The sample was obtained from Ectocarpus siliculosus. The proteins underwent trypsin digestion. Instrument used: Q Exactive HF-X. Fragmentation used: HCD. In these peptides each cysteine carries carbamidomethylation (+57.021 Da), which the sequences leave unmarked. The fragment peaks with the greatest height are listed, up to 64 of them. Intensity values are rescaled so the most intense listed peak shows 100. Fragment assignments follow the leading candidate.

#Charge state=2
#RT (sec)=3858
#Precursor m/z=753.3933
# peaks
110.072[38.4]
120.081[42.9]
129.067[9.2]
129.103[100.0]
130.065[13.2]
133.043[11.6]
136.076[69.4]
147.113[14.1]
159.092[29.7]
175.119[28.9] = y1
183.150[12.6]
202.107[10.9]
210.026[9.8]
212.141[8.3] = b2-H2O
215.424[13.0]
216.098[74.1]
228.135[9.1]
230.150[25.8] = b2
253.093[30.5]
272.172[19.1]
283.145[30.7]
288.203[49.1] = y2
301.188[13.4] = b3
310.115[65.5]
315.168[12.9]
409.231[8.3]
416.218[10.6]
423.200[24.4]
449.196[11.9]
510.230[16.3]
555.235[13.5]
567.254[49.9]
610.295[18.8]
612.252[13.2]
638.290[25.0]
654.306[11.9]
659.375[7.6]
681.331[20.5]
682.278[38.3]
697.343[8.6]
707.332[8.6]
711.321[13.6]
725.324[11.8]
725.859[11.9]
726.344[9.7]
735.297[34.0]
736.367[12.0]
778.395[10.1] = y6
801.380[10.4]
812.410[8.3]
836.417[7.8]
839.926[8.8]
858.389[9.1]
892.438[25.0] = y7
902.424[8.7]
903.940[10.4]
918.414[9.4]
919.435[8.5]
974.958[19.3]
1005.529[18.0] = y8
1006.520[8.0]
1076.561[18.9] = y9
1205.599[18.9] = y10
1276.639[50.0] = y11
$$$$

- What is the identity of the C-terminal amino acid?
  R = arginine.

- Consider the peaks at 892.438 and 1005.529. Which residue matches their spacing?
  Delta = 113.091; match: leucine or isoleucine (L/I) (residue mass 113.084).

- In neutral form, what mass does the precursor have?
  Neutral mass: 1504.772 Da; formula: (m/z − 1.00728) × 2.

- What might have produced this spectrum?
  TKAEAINMLMDLR - very high

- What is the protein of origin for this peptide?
  Peptidyl-prolyl cis-trans isomerase (Esi_0038_0163, D8LM37), residues 31 to 43.

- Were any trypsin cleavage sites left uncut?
  Total missed: 1 (after K2).

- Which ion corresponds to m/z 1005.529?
  m/z: 1005.529 | Ion: y8 | Description: the last 8 residues (INMLMDLR), charge 1+

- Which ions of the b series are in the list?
  b2 and b3.